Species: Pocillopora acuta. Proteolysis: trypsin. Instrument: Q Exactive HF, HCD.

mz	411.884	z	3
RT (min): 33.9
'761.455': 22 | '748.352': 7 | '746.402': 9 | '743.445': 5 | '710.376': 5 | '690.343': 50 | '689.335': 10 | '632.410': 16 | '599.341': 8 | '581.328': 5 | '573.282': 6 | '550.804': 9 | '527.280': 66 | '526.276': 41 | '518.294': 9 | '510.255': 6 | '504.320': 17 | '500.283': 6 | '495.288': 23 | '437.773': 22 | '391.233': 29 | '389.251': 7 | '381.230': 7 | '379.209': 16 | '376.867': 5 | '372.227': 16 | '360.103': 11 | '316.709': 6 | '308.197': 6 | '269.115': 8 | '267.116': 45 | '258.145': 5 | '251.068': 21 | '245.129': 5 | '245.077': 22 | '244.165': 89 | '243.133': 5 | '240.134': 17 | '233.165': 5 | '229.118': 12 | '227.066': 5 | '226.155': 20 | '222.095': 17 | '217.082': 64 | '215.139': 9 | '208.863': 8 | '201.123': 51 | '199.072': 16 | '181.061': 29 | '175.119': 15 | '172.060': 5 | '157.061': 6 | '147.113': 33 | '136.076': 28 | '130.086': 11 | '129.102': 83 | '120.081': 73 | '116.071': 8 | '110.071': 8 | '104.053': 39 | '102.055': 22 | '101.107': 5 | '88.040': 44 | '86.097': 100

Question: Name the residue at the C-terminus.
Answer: Lysine, i.e. K.

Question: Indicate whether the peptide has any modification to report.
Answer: No, there is none to report.

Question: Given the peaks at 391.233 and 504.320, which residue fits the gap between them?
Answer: Gap: 113.087 | Match: leucine or isoleucine (L/I) | Residue mass: 113.084

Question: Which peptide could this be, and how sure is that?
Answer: DEDLEKLFPK
How sure: 99%

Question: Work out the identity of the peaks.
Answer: 147.11 y1; 244.17 y2; 391.23 y3; 504.32 y4; 632.41 y5; 316.71 y5^2; 761.46 y6; 381.23 y6^2; 437.77 y7^2; 495.29 y8^2; 245.08 b2; 360.10 b3; 129.10 y1-18; 130.09 y1-17; 226.16 y2-18; 308.20 y5-17^2; 743.45 y6-18; 372.23 y6-18^2; 550.80 y9-18^2; 227.07 b2-18; 88.04 a1; 217.08 a2; 201.12 DL-28 internal; 215.14 LE-28 internal; 229.12 DL internal; 240.13 EK-18 internal; 243.13 LE internal; 245.13 FP internal; 258.15 EK internal; 518.29 EKLF internal; 86.10 immonium L/I; 101.11 immonium K; 102.06 immonium E; 120.08 immonium F

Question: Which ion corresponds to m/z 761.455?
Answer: The identity of the m/z 761.455 peak is y6: the last 6 residues (EKLFPK), charge 1+.

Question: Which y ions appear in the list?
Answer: y1, y2, y3, y4, y5, y6, y7 and y8.

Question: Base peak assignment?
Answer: m/z 86.097 corresponds to immonium L/I, i.e. the immonium ion of leucine or isoleucine.

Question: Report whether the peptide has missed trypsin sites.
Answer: 1 altogether: after K6.